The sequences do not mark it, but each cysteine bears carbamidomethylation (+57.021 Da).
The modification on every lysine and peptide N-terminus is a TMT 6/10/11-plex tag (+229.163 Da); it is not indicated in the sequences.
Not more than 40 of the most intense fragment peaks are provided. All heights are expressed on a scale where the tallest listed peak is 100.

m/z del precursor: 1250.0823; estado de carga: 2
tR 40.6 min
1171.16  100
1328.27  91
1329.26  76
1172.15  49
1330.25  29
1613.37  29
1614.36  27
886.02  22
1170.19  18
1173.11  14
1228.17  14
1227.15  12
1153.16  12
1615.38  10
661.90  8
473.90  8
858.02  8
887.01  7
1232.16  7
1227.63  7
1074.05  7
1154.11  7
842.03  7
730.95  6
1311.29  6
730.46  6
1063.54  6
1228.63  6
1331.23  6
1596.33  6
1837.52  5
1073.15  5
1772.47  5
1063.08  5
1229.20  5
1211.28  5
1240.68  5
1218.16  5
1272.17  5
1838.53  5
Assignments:
473.90 → y4
661.90 → y6
1073.15 → y10
1170.19 → y11
1227.15 → y12
1328.27 → y13
1613.37 → y16
1063.08 → y22++
1171.16 → b11
1272.17 → b12
1837.52 → b18
1153.16 → b11-H2O or y11-NH3
1240.68 → prec-H2O++
1172.15 → b11 13C
1614.36 → y16 13C
1838.53 → b18 13C
Potential peptides:
* GSP(ox)GPSGTP(ox)GDTGPP(ox)GLQGMP(ox)GER, probability 30%

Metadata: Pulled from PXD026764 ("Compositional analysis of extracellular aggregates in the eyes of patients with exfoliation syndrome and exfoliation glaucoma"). The biological source of the sample is Homo sapiens. Digestion protease: trypsin. Instrument: Orbitrap Fusion; fragmentation: CID. MS2 resolution: low (0.5 m/z tolerance).